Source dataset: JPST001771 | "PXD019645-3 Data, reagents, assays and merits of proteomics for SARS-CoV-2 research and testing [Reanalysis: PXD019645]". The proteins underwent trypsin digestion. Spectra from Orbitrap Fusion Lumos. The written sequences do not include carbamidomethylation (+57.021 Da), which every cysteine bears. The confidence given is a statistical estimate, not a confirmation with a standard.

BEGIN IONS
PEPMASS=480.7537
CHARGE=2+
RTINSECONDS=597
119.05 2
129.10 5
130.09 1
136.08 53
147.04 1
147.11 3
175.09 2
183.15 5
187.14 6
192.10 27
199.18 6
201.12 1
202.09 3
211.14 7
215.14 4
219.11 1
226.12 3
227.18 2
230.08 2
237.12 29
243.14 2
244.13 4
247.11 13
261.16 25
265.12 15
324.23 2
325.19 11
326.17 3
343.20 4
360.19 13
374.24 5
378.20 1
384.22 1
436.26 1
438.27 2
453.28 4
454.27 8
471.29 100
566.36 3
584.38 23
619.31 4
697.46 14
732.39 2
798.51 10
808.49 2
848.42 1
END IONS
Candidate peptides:
1. LDISDELR [0.90]
PTMs: none | Matched intensity: 2% | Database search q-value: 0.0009 | Neutral mass: 959.493 Da
Matched peaks: 201.12 [a2], 619.31 [y5], 732.39 [y6]